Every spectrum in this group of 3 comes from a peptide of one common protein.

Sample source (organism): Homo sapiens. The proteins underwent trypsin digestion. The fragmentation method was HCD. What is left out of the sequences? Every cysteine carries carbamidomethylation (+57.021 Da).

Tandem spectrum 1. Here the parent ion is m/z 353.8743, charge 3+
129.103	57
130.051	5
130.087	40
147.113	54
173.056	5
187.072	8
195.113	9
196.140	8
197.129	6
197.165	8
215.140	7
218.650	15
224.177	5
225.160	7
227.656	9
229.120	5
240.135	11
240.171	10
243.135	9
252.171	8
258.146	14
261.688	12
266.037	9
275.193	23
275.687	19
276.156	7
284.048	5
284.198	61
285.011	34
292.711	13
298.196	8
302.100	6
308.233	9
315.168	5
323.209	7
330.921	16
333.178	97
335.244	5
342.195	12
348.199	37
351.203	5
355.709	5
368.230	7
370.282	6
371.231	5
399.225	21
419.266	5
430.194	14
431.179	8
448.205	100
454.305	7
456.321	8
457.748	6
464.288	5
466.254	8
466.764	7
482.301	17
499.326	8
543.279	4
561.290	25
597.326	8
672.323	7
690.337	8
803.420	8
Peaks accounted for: y1 (147.113); y2 (276.156); y3 (333.178); y4 (448.205); y5 (561.290); y6 (690.337); y7 (803.420); b2 2+ (129.103); b3 (370.282); b4 (499.326); y1-NH3 (130.087); y2-H2O (258.146); y3-H2O (315.168); y4-H2O (430.194); y4-NH3 (431.179); y5-H2O (543.279); y6-H2O (672.323); y8-NH3 2+ (457.748); b2-NH3 (240.171); b4-NH3 (482.301); b5-NH3 2+ (298.196); b6-NH3 2+ (355.709); prec-NH3 3+ (348.199); int DG (173.056); int GE (187.072); int LE-CO (215.140); int LD (229.120); int LE (243.135); int DGE (302.100); int KLE (371.231)
Peptide call: KKLELDGEK
Assignment confidence: firm
Other contenders: none

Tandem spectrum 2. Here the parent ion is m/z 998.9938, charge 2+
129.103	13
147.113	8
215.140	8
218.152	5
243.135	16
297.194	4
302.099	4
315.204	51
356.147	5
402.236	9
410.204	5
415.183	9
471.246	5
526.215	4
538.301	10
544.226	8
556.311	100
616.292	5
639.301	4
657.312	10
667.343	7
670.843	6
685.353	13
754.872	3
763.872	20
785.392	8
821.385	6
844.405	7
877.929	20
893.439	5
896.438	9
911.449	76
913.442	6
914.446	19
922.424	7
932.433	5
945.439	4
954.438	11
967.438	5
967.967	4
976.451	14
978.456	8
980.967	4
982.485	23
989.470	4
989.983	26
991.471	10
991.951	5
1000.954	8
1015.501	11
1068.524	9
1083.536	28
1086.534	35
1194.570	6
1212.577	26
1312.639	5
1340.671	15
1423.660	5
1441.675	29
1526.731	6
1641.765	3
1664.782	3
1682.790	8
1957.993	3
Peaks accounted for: y1 (147.113); y2 (218.152); y3 (315.204); y4 (402.236); y6 (556.311); y7 (685.353); y9 (911.449); y10 (982.485); y11 (1083.536); y12 (1212.577); y13 (1340.671); y13 2+ (670.843); y15 (1526.731); y15 2+ (763.872); y16 (1641.765); y16 2+ (821.385); y17 2+ (877.929); b2 (243.135); b4 (471.246); b6 (657.312); b8 (914.446); b9 (1015.501); b10 (1086.534); b12 (1312.639); b13 (1441.675); b16 (1682.790); y1-H2O (129.103); y3-H2O (297.194); y6-H2O (538.301); y7-H2O (667.343); y9-H2O (893.439); y12-H2O (1194.570); y15-H2O 2+ (754.872); b6-H2O (639.301); b8-H2O (896.438); b10-H2O (1068.524); b13-H2O (1423.660); b16-H2O (1664.782); a2 (215.140); prec-H2O 2+ (989.983); int DGE (302.099); int PEE (356.147); int PGSPA (410.204); int ELDG (415.183)
Peptide call: LELDGEKETAPEEPGSPAK
Assignment confidence: firm
Other contenders: none

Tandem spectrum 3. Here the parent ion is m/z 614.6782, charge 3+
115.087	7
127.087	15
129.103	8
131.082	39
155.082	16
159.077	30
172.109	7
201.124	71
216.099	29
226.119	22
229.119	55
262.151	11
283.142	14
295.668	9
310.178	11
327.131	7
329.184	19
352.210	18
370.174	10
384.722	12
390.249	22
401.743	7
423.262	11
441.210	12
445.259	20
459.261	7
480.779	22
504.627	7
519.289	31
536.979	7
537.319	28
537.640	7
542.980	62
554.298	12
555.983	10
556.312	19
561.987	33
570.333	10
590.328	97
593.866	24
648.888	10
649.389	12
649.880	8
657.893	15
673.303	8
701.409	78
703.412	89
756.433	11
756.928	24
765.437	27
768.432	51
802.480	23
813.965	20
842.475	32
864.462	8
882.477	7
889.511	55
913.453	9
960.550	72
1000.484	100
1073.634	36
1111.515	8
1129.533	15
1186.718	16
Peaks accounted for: y2 (262.151); y3 (390.249); y4 (519.289); y5 (590.328); y5 2+ (295.668); y6 (703.412); y6 2+ (352.210); y7 (802.480); y7 2+ (401.743); y8 (889.511); y8 2+ (445.259); y9 (960.550); y9 2+ (480.779); y10 (1073.634); y10 2+ (537.319); y11 (1186.718); y11 2+ (593.866); y12 2+ (657.893); y13 2+ (701.409); y14 2+ (765.437); y15 2+ (813.965); y15 3+ (542.980); y16 2+ (842.475); y16 3+ (561.987); b2 (159.077); b3 (216.099); b5 (441.210); b9 (882.477); y12-H2O 2+ (648.888); y14-H2O 2+ (756.433); y14-NH3 2+ (756.928); b9-H2O (864.462); a2 (131.082); int GP-CO (127.087); int GP (155.082); int PQ (226.119); int GPQ (283.142); int SQL (329.184); int GPQS (370.174); int PQSQL (554.298); y12-H2O 2+ M+1 (649.389)
Peptide call: SAGPQSQLLASVIAEKSR
Assignment confidence: firm
Other contenders: none

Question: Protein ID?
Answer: Beta-adducin (ADD2, P35612).

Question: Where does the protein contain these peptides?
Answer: SAGPQSQLLASVIAEKSR (512-529), KKLELDGEK (575-583), LELDGEKETAPEEPGSPAK (577-595).

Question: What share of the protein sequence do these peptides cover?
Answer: 39 of 726 residues; coverage 5%.